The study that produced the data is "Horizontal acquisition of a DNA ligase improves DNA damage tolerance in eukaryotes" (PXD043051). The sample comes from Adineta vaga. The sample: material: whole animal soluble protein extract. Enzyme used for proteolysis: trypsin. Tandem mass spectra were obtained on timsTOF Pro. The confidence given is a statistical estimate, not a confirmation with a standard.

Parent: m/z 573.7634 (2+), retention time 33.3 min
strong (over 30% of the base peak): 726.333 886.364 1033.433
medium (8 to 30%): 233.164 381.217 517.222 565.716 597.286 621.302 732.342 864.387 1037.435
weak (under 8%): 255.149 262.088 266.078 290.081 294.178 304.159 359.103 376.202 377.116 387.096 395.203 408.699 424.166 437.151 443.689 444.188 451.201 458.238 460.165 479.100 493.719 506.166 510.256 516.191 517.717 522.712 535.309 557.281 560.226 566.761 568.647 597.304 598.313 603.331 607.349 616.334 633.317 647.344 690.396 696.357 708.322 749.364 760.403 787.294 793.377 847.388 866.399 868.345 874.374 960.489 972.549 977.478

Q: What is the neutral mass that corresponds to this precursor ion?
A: A neutral mass of 1145.512 Da follows from (m/z − 1.00728) × 2.

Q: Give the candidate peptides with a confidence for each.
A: IFC[Carbamidomethyl]ESESFK (99%)

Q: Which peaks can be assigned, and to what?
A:
- y7, 886.364
- y8, 1033.433
- y6, 726.333
- y5, 597.286
- y8²⁺, 517.222
- y3, 381.217
- a2, 233.164
- y7-H2O, 868.345
- int(C[Carbamidomethyl]ES), 377.116
- y6-H2O, 708.322
- y4, 510.256
- int(FC[Carbamidomethyl]E), 437.151
- int(C[Carbamidomethyl]E), 290.081
- y7²⁺, 443.689
- int(C[Carbamidomethyl]ES-H2O), 359.103
- y2, 294.178
- int(C[Carbamidomethyl]E-CO), 262.088